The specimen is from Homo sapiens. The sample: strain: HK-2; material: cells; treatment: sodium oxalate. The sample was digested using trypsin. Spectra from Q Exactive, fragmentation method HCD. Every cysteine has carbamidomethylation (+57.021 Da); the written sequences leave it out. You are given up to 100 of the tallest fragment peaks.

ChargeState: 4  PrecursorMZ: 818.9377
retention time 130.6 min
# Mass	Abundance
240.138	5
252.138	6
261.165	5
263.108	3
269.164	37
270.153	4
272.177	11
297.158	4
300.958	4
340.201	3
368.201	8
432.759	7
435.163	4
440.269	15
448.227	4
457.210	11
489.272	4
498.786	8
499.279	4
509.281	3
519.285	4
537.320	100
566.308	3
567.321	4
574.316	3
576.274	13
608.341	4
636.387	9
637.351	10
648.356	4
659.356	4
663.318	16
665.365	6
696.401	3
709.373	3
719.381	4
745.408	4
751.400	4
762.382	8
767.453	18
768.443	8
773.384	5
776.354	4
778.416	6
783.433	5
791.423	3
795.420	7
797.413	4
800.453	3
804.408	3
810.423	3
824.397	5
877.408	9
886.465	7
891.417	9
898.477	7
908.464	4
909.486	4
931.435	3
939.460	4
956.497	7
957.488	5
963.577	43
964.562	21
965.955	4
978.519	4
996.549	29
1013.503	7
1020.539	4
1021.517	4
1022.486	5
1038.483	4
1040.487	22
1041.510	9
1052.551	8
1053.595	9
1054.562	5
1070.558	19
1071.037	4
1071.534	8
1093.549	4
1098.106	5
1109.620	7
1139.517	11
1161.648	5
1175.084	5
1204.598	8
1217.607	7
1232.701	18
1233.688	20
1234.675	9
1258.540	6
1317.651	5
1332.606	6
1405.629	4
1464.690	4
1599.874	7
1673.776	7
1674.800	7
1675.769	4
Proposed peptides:
1. KPAAGLSAAPVPTAPAAGAPLMDFGN(deam)DFVPPAPR (good)
Modifications: deamidation on N26 | Formula: C149H230N38O43S | Monoisotopic mass: 3271.6700 Da | Precursor error: +15.8 ppm | Share of listed intensity explained: 39% | Bond coverage: 15 of 33 | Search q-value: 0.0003 | Organism: Homo sapiens | Residues the ladder does not order: K1-A8, P12-T13, P15-A19, P20-M22, F24-G25, D27-F28, P31-A32, P33-R34
Fragment matches: 272.177 is y2 | 440.269 is y4 | 537.320 is y5 | 269.164 is y5^2+ | 636.387 is y6 | 898.477 is y8 | 1013.503 is y9 | 1217.607 is y11 | 1332.606 is y12 | 1673.776 is y15 | 696.401 is b8 | 767.453 is b9 | 432.759 is b10^2+ | 963.577 is b11 | 1161.648 is b13 | 1232.701 is b14 | 1599.874 is b19 | 800.453 is b19^2+ | 261.165 is b6-NH3^2+ | 608.341 is b7-NH3 | 340.201 is b8-NH3^2+ | 1093.549 is b24-NH3^2+ | 240.138 is int. PAA | 297.158 is int. PAAG